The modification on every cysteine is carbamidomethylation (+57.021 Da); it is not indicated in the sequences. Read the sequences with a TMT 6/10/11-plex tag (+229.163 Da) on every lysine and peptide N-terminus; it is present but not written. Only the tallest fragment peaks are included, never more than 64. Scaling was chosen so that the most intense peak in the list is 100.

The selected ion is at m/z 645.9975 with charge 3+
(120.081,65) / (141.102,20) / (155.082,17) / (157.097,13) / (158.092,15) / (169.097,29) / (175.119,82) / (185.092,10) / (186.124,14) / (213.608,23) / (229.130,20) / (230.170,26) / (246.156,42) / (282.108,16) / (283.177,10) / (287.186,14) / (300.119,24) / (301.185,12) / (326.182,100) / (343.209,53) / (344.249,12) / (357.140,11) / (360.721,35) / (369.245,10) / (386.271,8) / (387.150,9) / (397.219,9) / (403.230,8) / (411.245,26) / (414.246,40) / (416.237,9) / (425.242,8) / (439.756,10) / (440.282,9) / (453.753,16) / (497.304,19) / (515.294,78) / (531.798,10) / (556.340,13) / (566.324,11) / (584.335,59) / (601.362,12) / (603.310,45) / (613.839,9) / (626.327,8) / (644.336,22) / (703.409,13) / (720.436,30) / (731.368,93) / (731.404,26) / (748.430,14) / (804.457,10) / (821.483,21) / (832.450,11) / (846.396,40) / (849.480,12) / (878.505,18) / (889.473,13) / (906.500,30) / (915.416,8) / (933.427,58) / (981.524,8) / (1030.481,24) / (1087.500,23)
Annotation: 175.12 -> y1 +R; 246.16 -> y2 +A; 343.21 -> y3 +P; 414.25 -> y4 +A; 515.29 -> y5 +T; 644.34 -> y6 +E; 731.37 -> y7 +S; 846.40 -> y8 +D; 933.43 -> y9 +S; 1030.48 -> y10 +P; 1087.50 -> y11 +G; 386.27 -> b1 +R; 601.36 -> b4 +AGS; 301.19 -> b4++; 748.43 -> b5 +F; 849.48 -> b6 +T; 425.24 -> b6++; 906.50 -> b7 +G; 453.75 -> b7++; 603.31 -> b10++ +PSD; 158.09 -> y1-NH3; 229.13 -> y2-NH3; 326.18 -> y3-NH3; 397.22 -> y4-NH3; 626.33 -> y6-H2O; 915.42 -> y9-H2O; 440.28 -> b2-NH3; 497.30 -> b3-NH3; 584.34 -> b4-NH3; 731.40 -> b5-NH3; 832.45 -> b6-NH3; 416.24 -> b6-H2O++; 889.47 -> b7-NH3; 720.44 -> a5; 821.48 -> a6; 878.51 -> a7; 141.10 -> int AP-CO; 155.08 -> int GP; 157.10 -> int PS-CO; 169.10 -> int AP; 185.09 -> int PS; 282.11 -> int PSD-H2O; 300.12 -> int PSD; 357.14 -> int GPSD; 387.15 -> int PSDS; 120.08 -> imm F; 230.17 -> intact tag
Best match: RAGSFTGPSDSETAPAR (99%)
Monoisotopic mass: 1934.9649 Da | Error: +3.0 ppm | Cleavages seen: 14 of 16 | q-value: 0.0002 | From protein: Centrosomal protein of 170 kDa protein B (Cep170b, Q80U49) | Residues: 1163-1179 | Organism: Mus musculus

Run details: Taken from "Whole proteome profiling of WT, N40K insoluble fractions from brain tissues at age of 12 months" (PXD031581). The sample was prepared from Mus musculus. Sample conditions: run type: fraction series; material: hippocampus; time: 12 months of age; extract: RIPA-insoluble fraction (8 M urea, 2% SDS); tmt mix: wild type and N40K transgenic; fraction: 30. Enzymatic digestion was performed using trypsin. Recorded with HCD fragmentation (instrument: Q Exactive HF).